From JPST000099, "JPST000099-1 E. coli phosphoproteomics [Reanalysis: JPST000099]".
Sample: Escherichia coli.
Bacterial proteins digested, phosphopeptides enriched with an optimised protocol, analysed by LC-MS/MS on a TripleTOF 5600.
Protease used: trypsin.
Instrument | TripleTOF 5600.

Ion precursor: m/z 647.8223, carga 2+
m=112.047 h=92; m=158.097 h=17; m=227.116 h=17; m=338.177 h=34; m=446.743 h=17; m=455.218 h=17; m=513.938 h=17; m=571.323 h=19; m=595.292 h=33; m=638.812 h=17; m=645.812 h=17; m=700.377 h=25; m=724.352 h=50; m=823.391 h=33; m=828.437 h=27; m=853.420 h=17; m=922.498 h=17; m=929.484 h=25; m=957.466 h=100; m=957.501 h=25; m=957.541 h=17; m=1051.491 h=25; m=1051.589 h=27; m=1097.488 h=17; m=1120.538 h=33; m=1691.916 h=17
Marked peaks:
ion	m/z
y2	338.177
y4	595.292
y6	823.391
y8	1051.491
b5	571.323
b7	828.437
b8	957.466
b9	1120.538
b2-NH3	227.116
b4-NH3	455.218
precursor-H2O(2+)	638.812
Peptide: SREVVEQEYR (0.99)
Modifications: none; Calculated monoisotopic mass: 1293.6313 Da; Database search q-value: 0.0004; Organism: Escherichia coli; Order not fixed by the main ion series: S1-R2, E3-V4